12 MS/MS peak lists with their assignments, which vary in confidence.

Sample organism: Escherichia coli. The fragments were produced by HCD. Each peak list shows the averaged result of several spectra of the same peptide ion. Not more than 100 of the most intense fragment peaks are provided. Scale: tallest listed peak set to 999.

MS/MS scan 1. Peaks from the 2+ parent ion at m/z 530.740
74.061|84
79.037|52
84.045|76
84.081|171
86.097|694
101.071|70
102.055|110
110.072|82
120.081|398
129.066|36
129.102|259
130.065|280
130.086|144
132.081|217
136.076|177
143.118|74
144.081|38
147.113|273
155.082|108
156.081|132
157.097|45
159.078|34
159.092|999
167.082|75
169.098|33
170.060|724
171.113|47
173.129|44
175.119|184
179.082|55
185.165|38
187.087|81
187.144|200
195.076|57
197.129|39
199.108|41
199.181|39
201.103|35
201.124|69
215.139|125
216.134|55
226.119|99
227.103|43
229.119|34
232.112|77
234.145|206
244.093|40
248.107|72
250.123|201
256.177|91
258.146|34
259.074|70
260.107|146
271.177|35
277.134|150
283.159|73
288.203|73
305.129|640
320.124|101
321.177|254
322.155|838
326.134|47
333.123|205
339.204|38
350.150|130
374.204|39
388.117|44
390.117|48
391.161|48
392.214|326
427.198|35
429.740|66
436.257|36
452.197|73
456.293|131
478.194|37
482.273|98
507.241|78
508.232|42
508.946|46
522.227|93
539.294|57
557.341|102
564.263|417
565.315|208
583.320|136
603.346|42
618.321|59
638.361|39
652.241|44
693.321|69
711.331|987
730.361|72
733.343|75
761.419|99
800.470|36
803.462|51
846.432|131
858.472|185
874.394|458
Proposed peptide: WYFGDASSK - 0.99
Modified residues: none | Molecular formula: C50H65N11O15
Fragment matches: 147.11 [y1], 234.15 [y2], 321.18 [y3], 392.21 [y4], 507.24 [y5], 564.26 [y6], 711.33 [y7], 874.39 [y8], 350.15 [b2], 129.10 [y1-H2O], 130.09 [y1-NH3], 216.13 [y2-H2O], 374.20 [y4-H2O], 693.32 [y7-H2O], 322.16 [a2], 522.23 [p-NH3^2+], 159.08 [internal-AS], 244.09 [internal-GDA], 320.12 [internal-FGD], 391.16 [internal-FGDA], 84.08 [imm(K-NH3)], 120.08 [imm(F)], 136.08 [imm(Y)], 159.09 [imm(W)]

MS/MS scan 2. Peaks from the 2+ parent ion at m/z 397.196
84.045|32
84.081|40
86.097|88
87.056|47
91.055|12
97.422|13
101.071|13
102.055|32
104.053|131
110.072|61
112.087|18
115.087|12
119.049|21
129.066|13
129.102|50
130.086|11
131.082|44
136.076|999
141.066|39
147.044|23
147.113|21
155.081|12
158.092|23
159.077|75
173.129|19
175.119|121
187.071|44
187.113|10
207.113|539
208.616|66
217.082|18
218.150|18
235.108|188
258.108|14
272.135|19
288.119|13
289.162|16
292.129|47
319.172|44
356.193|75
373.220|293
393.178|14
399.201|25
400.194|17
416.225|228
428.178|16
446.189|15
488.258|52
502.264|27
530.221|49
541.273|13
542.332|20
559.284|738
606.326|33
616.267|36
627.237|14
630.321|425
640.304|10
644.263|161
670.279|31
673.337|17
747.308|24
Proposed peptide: YAGEPTR - 0.99
Modified residues: none | Molecular formula: C34H52N10O12
Fragment matches: 175.12 [y1], 373.22 [y3], 502.26 [y4], 559.28 [y5], 630.32 [y6], 235.11 [b2], 292.13 [b3], 158.09 [y1-NH3], 356.19 [y3-NH3], 541.27 [y5-H2O], 207.11 [a2], 101.07 [internal-AG-CO], 129.07 [internal-AG], 159.08 [internal-GE-CO], 187.07 [internal-GE], 258.11 [internal-AGE], 84.05 [imm(E-H2O)], 102.06 [imm(E)], 112.09 [imm(R-NH3)], 136.08 [imm(Y)]

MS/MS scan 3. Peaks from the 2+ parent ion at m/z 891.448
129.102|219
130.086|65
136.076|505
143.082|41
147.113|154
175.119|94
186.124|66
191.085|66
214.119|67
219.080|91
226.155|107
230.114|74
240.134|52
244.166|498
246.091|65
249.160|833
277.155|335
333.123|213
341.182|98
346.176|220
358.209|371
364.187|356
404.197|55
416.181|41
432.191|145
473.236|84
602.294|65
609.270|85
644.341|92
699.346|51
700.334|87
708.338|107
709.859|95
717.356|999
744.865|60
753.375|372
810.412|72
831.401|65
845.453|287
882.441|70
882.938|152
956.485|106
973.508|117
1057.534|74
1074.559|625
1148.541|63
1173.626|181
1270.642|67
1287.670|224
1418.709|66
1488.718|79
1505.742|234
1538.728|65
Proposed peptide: YISMNVTQKPFDNPK - 0.99
Modified residues: none | Molecular formula: C80H124N20O24S
Fragment matches: 147.11 [y1], 244.17 [y2], 358.21 [y3], 473.24 [y4], 717.36 [y6], 845.45 [y7], 973.51 [y8], 1074.56 [y9], 1173.63 [y10], 1287.67 [y11], 644.34 [y11^2+], 1418.71 [y12], 709.86 [y12^2+], 1505.74 [y13], 753.38 [y13^2+], 277.16 [b2], 364.19 [b3], 609.27 [b5], 708.34 [b6], 1538.73 [b13], 129.10 [y1-H2O], 130.09 [y1-NH3], 226.16 [y2-H2O], 341.18 [y3-NH3], 602.29 [y5-H2O], 699.35 [y6-H2O], 700.33 [y6-NH3], 956.49 [y8-NH3], 1057.53 [y9-NH3], 1270.64 [y11-NH3], 1488.72 [y13-NH3], 744.87 [y13-NH3^2+], 346.18 [b3-H2O], 249.16 [a2], 882.44 [p-H2O^2+], 882.94 [p-NH3^2+], 186.12 [internal-NV-CO], 191.09 [internal-SM-CO], 214.12 [internal-NV], 219.08 [internal-SM], 230.11 [internal-TQ], 246.09 [internal-MN], 333.12 [internal-SMN], 432.19 [internal-SMNV], 136.08 [imm(Y)]

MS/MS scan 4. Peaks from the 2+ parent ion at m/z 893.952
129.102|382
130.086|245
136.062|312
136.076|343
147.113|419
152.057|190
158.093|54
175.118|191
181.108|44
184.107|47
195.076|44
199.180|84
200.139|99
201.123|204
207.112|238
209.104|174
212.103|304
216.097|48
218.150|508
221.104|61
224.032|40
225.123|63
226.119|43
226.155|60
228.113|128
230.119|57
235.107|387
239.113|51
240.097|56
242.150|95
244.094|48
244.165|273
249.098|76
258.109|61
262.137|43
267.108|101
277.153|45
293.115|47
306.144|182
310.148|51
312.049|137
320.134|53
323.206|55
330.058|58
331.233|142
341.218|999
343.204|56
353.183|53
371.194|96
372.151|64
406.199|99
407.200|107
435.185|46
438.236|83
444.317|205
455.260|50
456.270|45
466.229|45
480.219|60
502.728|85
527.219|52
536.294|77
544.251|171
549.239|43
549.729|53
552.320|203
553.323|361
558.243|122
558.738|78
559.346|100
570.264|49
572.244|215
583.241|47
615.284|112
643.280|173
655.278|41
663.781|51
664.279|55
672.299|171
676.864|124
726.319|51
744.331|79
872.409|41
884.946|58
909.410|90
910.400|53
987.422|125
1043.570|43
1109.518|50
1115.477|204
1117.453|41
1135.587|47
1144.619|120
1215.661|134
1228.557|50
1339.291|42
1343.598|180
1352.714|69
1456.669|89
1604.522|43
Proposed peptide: YAAEHATNEQIDLLAK - 0.99
Modified residues: none | Molecular formula: C78H123N21O27
Fragment matches: 147.11 [y1], 218.15 [y2], 331.23 [y3], 444.32 [y4], 559.35 [y5], 1043.57 [y9], 1144.62 [y10], 1215.66 [y11], 1352.71 [y12], 676.86 [y12^2+], 235.11 [b2], 306.14 [b3], 435.19 [b4], 572.24 [b5], 643.28 [b6], 744.33 [b7], 987.42 [b9], 1115.48 [b10], 558.24 [b10^2+], 1228.56 [b11], 1343.60 [b12], 672.30 [b12^2+], 1456.67 [b13], 129.10 [y1-H2O], 130.09 [y1-NH3], 200.14 [y2-H2O], 201.12 [y2-NH3], 456.27 [y8-H2O^2+], 726.32 [b7-H2O], 549.24 [b10-H2O^2+], 549.73 [b10-NH3^2+], 663.78 [b12-NH3^2+], 207.11 [a2], 544.25 [a5], 615.28 [a6], 884.95 [p-H2O^2+], 181.11 [internal-HA-CO], 209.10 [internal-HA], 216.10 [internal-TN], 239.11 [internal-EH-CO], 240.10 [internal-EQ-H2O], 242.15 [internal-QI], 244.09 [internal-NE], 249.10 [internal-EH-H2O], 258.11 [internal-EQ], 267.11 [internal-EH], 310.15 [internal-HAT], 353.18 [internal-EQI-H2O], 371.19 [internal-EQI], 372.15 [internal-NEQ], 136.08 [imm(Y)], 558.74 [b10^2+ isotope], 664.28 [b12-NH3^2+ isotope]

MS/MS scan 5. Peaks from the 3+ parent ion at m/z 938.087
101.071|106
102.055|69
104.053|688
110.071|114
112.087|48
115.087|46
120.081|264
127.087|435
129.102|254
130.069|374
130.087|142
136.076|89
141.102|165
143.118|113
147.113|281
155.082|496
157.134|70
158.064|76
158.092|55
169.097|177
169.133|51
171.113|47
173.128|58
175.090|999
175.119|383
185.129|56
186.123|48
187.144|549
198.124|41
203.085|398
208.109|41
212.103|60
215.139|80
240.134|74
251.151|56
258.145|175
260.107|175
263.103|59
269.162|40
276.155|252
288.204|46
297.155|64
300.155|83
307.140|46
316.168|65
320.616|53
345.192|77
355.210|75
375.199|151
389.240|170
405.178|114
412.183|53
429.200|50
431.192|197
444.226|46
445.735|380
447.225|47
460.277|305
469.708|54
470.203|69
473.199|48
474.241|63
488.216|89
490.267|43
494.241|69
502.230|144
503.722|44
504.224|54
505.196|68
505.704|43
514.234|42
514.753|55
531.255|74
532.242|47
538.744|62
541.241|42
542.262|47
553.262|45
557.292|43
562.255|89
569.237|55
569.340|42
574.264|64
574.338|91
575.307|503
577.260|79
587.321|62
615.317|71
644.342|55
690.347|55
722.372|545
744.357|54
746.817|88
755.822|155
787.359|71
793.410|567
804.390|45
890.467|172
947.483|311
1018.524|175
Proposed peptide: AMM[Oxidation]DGEANASVELTPNM[Oxidation]AGPAFDALEK - 0.75; AM[Oxidation]MDGEANASVELTPNM[Oxidation]AGPAFDALEK - 0.10; anything else - 0.15
The fragments leave the site open.
Fragment matches for the first candidate: 147.11 [y1], 276.16 [y2], 389.24 [y3], 460.28 [y4], 575.31 [y5], 722.37 [y6], 793.41 [y7], 890.47 [y8], 445.74 [y8^2+], 947.48 [y9], 474.24 [y9^2+], 1018.52 [y10], 203.09 [b2], 129.10 [y1-H2O], 130.09 [y1-NH3], 258.15 [y2-H2O], 130.07 [y2-NH3^2+], 557.29 [y5-H2O], 175.09 [a2], 127.09 [internal-GP-CO], 141.10 [internal-PA-CO], 155.08 [internal-GP], 157.13 [internal-AL-CO], 169.10 [internal-PA], 185.13 [internal-AL], 187.14 [internal-LT-CO], 212.10 [internal-PN], 215.14 [internal-LT], 263.10 [internal-FD], 297.16 [internal-AGPA], 300.16 [internal-DAL], 316.17 [internal-PAF], 405.18 [internal-AFDA], 429.20 [internal-DALE], 431.19 [internal-PAFD], 447.23 [internal-FDAL], 502.23 [internal-PAFDA], 615.32 [internal-PAFDAL], 102.06 [imm(E)], 104.05 [imm(M)], 120.08 [imm(F)]

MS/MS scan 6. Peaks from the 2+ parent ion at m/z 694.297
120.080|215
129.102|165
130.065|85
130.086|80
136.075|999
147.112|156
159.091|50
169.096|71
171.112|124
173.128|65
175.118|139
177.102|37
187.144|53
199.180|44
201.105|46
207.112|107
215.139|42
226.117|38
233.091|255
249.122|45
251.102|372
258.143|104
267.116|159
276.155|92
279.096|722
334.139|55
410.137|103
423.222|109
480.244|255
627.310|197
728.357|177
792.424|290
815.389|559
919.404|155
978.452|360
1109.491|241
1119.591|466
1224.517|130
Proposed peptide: YDMYSTFGFEK - 0.99
Modified residues: none | Molecular formula: C65H86N12O20S
Fragment matches: 147.11 [y1], 276.16 [y2], 423.22 [y3], 480.24 [y4], 627.31 [y5], 728.36 [y6], 815.39 [y7], 978.45 [y8], 1109.49 [y9], 1224.52 [y10], 279.10 [b2], 410.14 [b3], 129.10 [y1-H2O], 130.09 [y1-NH3], 258.14 [y2-H2O], 251.10 [a2], 249.12 [internal-TF], 334.14 [internal-GFE], 120.08 [imm(F)], 136.08 [imm(Y)]

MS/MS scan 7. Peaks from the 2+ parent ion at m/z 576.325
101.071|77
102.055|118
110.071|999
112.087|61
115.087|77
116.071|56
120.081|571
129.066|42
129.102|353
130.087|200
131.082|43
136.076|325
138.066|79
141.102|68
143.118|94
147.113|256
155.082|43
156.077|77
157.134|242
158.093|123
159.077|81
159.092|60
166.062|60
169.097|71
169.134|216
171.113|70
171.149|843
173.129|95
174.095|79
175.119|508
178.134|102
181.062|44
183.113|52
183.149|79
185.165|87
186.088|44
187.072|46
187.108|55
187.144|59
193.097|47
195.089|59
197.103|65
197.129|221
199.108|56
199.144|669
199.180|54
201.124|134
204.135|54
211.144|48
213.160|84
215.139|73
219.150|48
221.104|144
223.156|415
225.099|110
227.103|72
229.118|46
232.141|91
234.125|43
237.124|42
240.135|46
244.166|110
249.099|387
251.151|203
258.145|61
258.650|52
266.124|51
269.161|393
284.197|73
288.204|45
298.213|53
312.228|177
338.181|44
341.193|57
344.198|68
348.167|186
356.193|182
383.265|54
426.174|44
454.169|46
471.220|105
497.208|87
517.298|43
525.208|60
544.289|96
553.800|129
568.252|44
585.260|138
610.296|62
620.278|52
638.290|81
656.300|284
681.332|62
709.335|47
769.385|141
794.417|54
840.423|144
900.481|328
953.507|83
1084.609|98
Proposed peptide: VVLAIANDSHL - 0.99
Modified residues: none | Molecular formula: C51H86N14O16
Fragment matches: 269.16 [y2], 356.19 [y3], 471.22 [y4], 585.26 [y5], 656.30 [y6], 769.39 [y7], 840.42 [y8], 953.51 [y9], 199.14 [b2], 312.23 [b3], 383.27 [b4], 251.15 [y2-H2O], 338.18 [y3-H2O], 638.29 [y6-H2O], 171.15 [a2], 284.20 [internal-VLA], 298.21 [internal-LAI], 454.17 [internal-NDSH], 110.07 [imm(H)]

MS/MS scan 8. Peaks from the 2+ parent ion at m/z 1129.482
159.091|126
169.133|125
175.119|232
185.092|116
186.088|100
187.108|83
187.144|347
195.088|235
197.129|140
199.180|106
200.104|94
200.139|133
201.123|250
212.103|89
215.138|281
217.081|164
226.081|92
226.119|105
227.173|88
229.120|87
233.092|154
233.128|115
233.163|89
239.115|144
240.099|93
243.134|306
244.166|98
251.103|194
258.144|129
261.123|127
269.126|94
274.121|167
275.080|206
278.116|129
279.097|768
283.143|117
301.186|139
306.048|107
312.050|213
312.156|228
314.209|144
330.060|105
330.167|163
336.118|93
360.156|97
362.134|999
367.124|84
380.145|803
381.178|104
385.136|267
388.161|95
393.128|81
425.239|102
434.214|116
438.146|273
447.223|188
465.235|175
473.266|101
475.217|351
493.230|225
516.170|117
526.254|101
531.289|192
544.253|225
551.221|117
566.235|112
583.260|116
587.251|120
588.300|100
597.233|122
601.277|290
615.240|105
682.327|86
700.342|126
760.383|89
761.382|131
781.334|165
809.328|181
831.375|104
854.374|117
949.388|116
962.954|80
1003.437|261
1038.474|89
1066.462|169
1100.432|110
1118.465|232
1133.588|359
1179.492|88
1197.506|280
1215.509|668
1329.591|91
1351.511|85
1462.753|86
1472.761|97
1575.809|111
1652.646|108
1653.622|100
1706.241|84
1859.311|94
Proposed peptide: YDTIIC[Carbamidomethyl]NYPN[Deamidated]GDMVGHTGVM - 0.99
Modified residues: carbamidomethylation on C6 and deamidation on N10 | Molecular formula: C96H144N24O33S3
Fragment matches: 544.25 [y5], 601.28 [y6], 700.34 [y7], 831.38 [y8], 1003.44 [y10], 1118.47 [y11], 1215.51 [y12], 1652.65 [y15], 279.10 [b2], 380.15 [b3], 493.23 [b4], 583.26 [y6-H2O], 682.33 [y7-H2O], 551.22 [y11-NH3^2+], 1197.51 [y12-H2O], 362.13 [b3-H2O], 475.22 [b4-H2O], 588.30 [b5-H2O], 251.10 [a2], 465.24 [a4], 258.14 [internal-TGV], 312.16 [internal-DTI-H2O], 330.17 [internal-DTI], 385.14 [internal-PN[Deamidated]GD], 388.16 [internal-IC[Carbamidomethyl]N], 438.15 [internal-C[Carbamidomethyl]NY], 516.17 [internal-PN[Deamidated]GDM], 615.24 [internal-PN[Deamidated]GDMV]

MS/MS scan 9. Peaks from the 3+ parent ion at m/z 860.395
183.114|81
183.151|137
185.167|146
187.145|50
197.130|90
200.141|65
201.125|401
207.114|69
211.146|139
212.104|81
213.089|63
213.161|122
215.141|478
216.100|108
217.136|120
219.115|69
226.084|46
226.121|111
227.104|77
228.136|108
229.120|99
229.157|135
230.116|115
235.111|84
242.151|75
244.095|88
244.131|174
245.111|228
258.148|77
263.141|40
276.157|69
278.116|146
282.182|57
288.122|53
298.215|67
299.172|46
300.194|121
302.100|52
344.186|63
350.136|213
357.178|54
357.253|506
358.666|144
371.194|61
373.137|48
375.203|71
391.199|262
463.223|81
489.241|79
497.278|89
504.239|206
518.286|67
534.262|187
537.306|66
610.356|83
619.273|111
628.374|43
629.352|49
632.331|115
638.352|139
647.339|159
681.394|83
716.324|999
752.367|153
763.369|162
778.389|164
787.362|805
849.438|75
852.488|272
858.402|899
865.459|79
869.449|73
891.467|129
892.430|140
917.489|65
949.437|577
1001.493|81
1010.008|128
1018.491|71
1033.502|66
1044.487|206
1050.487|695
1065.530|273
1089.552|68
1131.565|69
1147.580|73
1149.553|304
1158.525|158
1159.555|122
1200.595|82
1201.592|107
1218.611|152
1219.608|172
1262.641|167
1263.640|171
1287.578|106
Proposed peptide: YADLALM[Oxidation]IANAEENWAAPDEAER - 0.95
Modified residues: oxidation on M7 | Molecular formula: C111H167N29O40S
Fragment matches: 375.20 [y3], 504.24 [y4], 619.27 [y5], 716.32 [y6], 358.67 [y6^2+], 787.36 [y7], 858.40 [y8], 1044.49 [y9], 1158.53 [y10], 1287.58 [y11], 235.11 [b2], 350.14 [b3], 463.22 [b4], 534.26 [b5], 647.34 [b6], 1050.49 [y19-NH3^2+], 207.11 [a2], 298.22 [internal-LAL], 299.17 [internal-IAN], 371.19 [internal-ADLA], 373.14 [internal-EEN]

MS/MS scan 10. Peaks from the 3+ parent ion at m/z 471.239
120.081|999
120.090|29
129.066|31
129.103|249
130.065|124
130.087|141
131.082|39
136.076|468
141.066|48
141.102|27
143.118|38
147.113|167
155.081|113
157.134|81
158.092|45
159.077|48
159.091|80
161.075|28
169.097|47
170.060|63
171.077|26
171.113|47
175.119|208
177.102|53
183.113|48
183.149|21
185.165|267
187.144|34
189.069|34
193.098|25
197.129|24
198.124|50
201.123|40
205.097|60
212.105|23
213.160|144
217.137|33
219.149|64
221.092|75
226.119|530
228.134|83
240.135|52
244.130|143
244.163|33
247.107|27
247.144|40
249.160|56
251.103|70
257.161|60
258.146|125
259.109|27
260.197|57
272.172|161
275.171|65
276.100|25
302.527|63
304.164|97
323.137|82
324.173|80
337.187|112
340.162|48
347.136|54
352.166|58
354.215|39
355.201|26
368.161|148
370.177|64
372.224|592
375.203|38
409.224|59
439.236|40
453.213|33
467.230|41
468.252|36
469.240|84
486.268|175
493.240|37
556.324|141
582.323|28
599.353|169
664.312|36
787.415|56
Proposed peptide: YGFVASGMLNPQK - 0.99
Modified residues: none | Molecular formula: C64H98N16O18S
Fragment matches: 147.11 [y1], 275.17 [y2], 372.22 [y3], 486.27 [y4], 599.35 [y5], 787.42 [y7], 221.09 [b2], 368.16 [b3], 467.23 [b4], 129.10 [y1-H2O], 130.09 [y1-NH3], 257.16 [y2-H2O], 258.15 [y2-NH3], 354.22 [y3-H2O], 355.20 [y3-NH3], 468.25 [y4-H2O], 469.24 [y4-NH3], 582.32 [y5-NH3], 664.31 [b7-H2O], 193.10 [a2], 340.16 [a3], 439.24 [a4], 131.08 [internal-AS-CO], 141.07 [internal-AS-H2O], 143.12 [internal-VA-CO], 159.08 [internal-AS], 161.08 [internal-GM-CO], 171.11 [internal-VA], 177.10 [internal-GF-CO], 189.07 [internal-GM], 198.12 [internal-PQ-CO], 205.10 [internal-GF], 212.11 [internal-NP], 219.15 [internal-FV-CO], 226.12 [internal-PQ], 228.13 [internal-LN], 247.14 [internal-FV], 276.10 [internal-SGM], 304.16 [internal-GFV], 347.14 [internal-ASGM], 375.20 [internal-GFVA], 120.08 [imm(F)], 136.08 [imm(Y)]

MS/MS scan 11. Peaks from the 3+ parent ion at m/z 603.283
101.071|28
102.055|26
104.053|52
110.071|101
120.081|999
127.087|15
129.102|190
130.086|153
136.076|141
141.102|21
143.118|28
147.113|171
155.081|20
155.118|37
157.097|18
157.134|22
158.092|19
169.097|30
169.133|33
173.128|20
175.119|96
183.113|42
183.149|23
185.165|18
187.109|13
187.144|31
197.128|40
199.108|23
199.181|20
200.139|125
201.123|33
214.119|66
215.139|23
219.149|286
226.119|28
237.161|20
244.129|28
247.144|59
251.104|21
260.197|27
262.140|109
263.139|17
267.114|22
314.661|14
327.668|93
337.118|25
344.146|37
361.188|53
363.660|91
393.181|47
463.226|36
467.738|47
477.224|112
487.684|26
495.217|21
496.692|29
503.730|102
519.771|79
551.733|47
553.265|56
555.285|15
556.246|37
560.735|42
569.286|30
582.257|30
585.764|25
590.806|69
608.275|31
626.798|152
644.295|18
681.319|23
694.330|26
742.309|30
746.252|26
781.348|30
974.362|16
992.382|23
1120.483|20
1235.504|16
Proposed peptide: FVNLVDLNIADYMDK with a potassium ion in place of a proton (+37.956 Da); the site is not settled - 0.99
Fragment matches: 147.11 [y1], 262.14 [y2], 393.18 [y3], 556.25 [y4], 742.31 [y6], 1235.50 [y10], 781.35 [y13^2+], 247.14 [b2], 361.19 [b3], 129.10 [y1-H2O], 130.09 [y1-NH3], 244.13 [y2-H2O], 219.15 [a2], 214.12 [internal-VN], 463.23 [internal-IADY], 104.05 [imm(M)], 120.08 [imm(F)], 136.08 [imm(Y)], 263.14 [y2 isotope]

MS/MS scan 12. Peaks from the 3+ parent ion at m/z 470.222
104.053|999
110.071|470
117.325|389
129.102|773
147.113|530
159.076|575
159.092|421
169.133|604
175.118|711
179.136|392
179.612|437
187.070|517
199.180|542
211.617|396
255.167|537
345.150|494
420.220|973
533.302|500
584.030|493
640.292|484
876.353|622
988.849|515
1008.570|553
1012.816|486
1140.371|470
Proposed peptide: WGADTVMDLSTGR - 0.90
Modified residues: none | Molecular formula: C59H93N17O21S
Fragment matches: 175.12 [y1], 420.22 [y4], 533.30 [y5], 876.35 [b8], 104.05 [imm(M)], 159.09 [imm(W)]